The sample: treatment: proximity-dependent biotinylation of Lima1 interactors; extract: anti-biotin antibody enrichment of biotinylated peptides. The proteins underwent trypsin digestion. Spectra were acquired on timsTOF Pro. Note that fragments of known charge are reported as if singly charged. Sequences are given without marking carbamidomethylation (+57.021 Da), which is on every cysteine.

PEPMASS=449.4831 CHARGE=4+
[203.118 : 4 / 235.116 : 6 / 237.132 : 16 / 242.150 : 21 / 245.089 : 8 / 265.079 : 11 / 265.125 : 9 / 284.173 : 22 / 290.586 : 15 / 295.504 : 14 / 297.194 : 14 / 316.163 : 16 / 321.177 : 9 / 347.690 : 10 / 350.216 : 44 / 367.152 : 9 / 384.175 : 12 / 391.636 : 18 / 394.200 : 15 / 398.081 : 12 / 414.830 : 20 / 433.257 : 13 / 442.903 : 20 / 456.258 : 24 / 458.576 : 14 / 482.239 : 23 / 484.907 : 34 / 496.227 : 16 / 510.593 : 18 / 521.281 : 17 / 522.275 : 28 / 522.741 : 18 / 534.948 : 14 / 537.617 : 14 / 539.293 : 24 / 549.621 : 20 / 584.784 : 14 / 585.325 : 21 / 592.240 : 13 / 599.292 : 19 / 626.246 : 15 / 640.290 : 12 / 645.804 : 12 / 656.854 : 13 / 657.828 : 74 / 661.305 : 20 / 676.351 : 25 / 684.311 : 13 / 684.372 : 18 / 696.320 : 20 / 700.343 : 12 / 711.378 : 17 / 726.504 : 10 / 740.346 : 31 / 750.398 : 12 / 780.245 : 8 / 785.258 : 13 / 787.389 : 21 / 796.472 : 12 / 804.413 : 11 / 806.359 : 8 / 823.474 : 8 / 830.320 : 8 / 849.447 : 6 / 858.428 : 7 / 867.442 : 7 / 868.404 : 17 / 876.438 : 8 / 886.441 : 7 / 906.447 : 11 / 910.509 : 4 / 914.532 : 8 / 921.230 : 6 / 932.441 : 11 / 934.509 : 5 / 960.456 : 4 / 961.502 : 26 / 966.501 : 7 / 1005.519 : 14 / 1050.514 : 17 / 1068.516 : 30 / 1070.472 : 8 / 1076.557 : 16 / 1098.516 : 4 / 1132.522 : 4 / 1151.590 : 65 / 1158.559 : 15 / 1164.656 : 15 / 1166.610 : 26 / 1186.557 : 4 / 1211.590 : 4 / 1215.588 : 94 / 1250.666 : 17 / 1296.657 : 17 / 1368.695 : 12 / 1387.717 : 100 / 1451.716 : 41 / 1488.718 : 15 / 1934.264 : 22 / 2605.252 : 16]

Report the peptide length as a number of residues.
Its length is 15 residues.

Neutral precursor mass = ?
Mass (neutral) 1793.903 Da, computed as (m/z − 1.00728) × 4.

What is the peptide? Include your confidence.
* MVIHVFSLQHM[Oxidation]TAHK	0.99

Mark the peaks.
284.17	y(2)+
456.26	y(4)+
740.35	y(6)+
868.40	y(7)+
1068.52	y(9)+
1215.59	y(10)+
657.83	y(11)++
1451.72	y(12)+
522.28	y(13)+++
539.29	y(5)-CH4SO+
676.35	y(6)-CH4SO+
804.41	y(7)-CH4SO+
482.24	y(8)-H2O++
1050.51	y(9)-H2O+
1151.59	y(10)-CH4SO+
599.29	y(10)-H2O++
1250.67	y(11)-CH4SO+
1296.66	y(11)-H2O+
1387.72	y(12)-CH4SO+
203.12	a(2)+
350.22	int(VIH)

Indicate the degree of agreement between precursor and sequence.
A theoretical m/z of 449.4840 puts the error at -2.0 ppm.

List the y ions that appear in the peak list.
y2, y4, y6, y7, y9, y10, y11, y12 and y13.

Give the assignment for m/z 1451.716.
The peak at m/z 1451.716 belongs to y(12)+, i.e. the last 12 residues (HVFSLQHMTAHK), charge 1+.

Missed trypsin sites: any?
Zero missed sites.